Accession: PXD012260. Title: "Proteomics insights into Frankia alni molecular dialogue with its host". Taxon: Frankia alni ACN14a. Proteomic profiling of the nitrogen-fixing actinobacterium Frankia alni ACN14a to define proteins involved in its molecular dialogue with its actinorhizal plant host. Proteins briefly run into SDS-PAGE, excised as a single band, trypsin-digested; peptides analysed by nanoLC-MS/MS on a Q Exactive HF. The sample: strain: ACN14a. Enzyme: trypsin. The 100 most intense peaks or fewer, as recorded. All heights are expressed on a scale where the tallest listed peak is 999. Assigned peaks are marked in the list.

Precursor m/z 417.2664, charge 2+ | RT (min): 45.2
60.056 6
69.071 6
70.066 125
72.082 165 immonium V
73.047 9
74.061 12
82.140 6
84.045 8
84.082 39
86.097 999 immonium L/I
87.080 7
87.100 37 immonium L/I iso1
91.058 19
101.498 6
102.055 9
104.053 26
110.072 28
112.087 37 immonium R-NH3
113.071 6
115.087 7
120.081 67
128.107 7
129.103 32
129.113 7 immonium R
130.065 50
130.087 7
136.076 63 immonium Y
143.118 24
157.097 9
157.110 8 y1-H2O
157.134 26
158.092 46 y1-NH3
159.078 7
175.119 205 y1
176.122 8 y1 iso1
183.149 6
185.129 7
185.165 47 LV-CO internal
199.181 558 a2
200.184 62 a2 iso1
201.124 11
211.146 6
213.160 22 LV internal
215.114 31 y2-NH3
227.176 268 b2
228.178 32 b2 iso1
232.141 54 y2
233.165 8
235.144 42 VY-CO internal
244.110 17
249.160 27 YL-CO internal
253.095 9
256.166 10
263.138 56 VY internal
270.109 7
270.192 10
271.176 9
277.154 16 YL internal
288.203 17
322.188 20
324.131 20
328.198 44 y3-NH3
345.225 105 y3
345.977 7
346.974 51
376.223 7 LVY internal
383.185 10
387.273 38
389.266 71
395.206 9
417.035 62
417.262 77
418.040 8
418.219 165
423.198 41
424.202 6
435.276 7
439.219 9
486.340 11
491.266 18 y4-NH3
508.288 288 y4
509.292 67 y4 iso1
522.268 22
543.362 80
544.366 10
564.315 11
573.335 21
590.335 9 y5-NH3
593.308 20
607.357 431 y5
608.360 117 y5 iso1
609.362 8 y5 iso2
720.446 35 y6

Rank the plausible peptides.
LLVYLGR (99%)
Likely co-fragmented peptide: HDAVVALGVVIR [z=3] - b2 253.10 | y2 288.20 | b3 324.13 | y3 387.27 | b4 423.20 | y4 486.34 | b5 522.27 | y5 543.36 | b6 593.31